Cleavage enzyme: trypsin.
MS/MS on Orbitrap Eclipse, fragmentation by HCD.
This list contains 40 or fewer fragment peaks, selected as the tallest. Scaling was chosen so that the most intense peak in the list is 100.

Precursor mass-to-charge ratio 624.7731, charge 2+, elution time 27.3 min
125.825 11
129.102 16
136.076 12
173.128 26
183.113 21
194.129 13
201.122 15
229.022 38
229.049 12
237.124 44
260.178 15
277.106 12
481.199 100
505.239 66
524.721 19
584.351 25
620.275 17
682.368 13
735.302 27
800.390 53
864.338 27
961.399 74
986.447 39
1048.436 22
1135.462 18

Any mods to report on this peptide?
Yes, the peptide carries carbamidomethylation on C10.

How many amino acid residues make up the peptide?
11 residues long.

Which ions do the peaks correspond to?
m/z 505.239: y4
m/z 620.275: y5
m/z 735.302: y6
m/z 864.338: y7
m/z 961.399: y8
m/z 481.199: y8++
m/z 1048.436: y9
m/z 524.721: y9++
m/z 1135.462: y10
m/z 201.122: b2
m/z 129.102: y1-H2O
m/z 183.113: b2-H2O
m/z 173.128: a2

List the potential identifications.
LSSPEDDPTC[Carbamidomethyl]K - 0.99

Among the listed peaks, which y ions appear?
y4, y5, y6, y7, y8, y9 and y10.

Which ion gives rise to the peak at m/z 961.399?
m/z 961.399 is due to y8, that is, the last 8 residues (PEDDPTCK), charge 1+.